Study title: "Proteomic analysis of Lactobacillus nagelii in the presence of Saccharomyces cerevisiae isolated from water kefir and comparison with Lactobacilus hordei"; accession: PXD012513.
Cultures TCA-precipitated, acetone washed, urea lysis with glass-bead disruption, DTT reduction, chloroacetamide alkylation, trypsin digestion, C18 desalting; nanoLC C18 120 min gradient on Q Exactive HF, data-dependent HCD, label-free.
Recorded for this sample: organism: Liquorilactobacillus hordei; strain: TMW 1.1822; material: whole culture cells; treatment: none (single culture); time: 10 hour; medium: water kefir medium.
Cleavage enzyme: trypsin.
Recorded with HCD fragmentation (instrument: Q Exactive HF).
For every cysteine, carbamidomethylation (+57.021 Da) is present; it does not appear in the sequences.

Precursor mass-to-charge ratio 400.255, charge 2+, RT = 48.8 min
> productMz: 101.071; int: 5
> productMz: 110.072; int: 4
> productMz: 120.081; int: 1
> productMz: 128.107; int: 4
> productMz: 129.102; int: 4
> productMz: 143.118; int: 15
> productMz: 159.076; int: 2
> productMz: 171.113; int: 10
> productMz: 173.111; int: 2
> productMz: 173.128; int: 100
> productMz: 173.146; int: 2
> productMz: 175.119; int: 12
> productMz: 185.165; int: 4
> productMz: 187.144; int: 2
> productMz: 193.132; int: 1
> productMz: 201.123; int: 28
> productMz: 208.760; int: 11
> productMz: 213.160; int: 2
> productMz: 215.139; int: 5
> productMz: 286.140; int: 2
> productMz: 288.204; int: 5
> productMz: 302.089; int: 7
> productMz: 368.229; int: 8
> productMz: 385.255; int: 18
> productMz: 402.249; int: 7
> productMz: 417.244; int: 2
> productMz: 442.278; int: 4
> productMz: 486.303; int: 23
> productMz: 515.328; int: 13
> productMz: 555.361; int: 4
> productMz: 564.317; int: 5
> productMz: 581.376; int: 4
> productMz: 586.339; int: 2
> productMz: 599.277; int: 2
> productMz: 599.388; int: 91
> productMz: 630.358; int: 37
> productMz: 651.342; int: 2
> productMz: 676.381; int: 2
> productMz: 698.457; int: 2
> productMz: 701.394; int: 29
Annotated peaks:
y1+: 175.119
y2+: 288.204
y3+: 385.255
y4+: 486.303
y5+: 599.388
y6+: 698.457
b2+: 201.123
y3-NH3+: 368.229
y5-H2O+: 581.376
a2+: 173.128
VI-CO internal: 185.165
IT-CO internal: 187.144
VI internal: 213.160
IT internal: 215.139
Peptide call: TVITPIR
Certainty: almost certain, 99%
Formula: C36H66N10O10; Protein's organism: Liquorilactobacillus hordei; Precursor neutral mass: 798.495 Da; Order not shown by the fragments: none